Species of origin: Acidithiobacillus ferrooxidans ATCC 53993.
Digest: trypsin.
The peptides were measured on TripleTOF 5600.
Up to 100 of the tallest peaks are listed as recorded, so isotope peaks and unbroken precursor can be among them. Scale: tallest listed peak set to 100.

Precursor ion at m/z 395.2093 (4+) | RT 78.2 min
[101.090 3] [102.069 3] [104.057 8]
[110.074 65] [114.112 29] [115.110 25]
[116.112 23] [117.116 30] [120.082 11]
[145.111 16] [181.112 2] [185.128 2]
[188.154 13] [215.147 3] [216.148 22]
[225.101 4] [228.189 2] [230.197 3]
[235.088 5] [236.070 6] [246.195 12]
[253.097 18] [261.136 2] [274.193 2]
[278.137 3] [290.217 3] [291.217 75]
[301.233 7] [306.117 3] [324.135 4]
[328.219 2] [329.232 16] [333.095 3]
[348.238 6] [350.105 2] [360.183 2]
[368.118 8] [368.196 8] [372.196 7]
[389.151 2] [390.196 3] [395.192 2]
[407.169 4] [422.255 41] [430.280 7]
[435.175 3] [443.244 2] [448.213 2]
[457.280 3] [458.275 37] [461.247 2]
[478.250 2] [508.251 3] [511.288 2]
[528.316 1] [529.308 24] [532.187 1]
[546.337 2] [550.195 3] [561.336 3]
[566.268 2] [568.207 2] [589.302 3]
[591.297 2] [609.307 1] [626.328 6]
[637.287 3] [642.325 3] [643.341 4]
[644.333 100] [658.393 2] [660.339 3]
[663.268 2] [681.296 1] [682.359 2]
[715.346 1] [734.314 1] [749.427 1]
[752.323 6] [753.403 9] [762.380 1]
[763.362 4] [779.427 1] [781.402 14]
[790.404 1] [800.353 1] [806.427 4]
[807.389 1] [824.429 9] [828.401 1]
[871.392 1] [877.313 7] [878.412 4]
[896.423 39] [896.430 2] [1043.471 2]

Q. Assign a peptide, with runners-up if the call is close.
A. (itraq4)-ALEADHDFLMK(itraq4)
Reliability: very high

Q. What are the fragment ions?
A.
- 644.333: b5
- 291.217: y1
- 110.074: Imm-H
- 422.255: y2
- 896.423: b7
- 458.275: b3
- 117.116: reporter ion
- 114.112: reporter ion
- 115.110: reporter ion
- 529.308: b4
- 116.112: reporter ion
- 216.148: b1
- 329.232: b2
- 781.402: b6
- 188.154: a1
- 120.082: Imm-F
- 753.403: a6
- 368.118: int. DHD
- 301.233: a2
- 430.280: a3
- 626.328: b5-H2O
- 878.412: b7-H2O
- 1043.471: b8
- 274.193: y1-NH3
- 779.427: y5-H2O

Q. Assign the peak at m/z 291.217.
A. m/z 291.217 is labelled y1, which refers to the last residue (K), charge 1+.

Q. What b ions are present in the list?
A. b1, b2, b3, b4, b5, b6, b7 and b8.

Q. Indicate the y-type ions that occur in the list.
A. y1 and y2.

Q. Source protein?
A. Glutamine synthetase (glnA, P07804), residues 420 to 430.